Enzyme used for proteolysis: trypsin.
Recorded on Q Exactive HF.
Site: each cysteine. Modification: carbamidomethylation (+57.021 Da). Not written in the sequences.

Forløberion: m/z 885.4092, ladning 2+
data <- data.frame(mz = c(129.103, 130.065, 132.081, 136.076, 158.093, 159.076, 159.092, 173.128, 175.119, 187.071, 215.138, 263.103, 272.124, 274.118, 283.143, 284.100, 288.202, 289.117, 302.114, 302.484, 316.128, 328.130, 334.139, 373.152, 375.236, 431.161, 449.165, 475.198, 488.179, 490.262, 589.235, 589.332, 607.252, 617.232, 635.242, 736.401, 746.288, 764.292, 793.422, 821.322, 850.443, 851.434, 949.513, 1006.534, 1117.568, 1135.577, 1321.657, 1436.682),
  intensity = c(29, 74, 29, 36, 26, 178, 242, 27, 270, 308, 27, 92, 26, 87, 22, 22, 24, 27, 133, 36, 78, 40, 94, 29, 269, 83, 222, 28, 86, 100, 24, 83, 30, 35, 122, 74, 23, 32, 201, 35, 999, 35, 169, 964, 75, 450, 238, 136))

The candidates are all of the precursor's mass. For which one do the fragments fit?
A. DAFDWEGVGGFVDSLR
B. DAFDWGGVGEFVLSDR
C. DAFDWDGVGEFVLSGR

A

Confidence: 0.99
Fragment annotation: 158.093 (y1-NH3); 159.076 (a2); 159.092 (immonium W); 175.119 (y1); 187.071 (b2); 263.103 (int FD); 274.118 (int DW-CO); 288.202 (y2); 302.114 (int DW); 316.128 (b3-H2O); 334.139 (b3); 373.152 (int WEG); 375.236 (y3); 431.161 (b4-H2O); 449.165 (b4); 488.179 (int DWEG); 490.262 (y4); 589.332 (y5); 607.252 (a5); 617.232 (b5-H2O); 635.242 (b5); 736.401 (y6); 764.292 (b6); 793.422 (y7); 850.443 (y8); 949.513 (y9); 1006.534 (y10); 1117.568 (y11-H2O); 1135.577 (y11); 1321.657 (y12); 1436.682 (y13)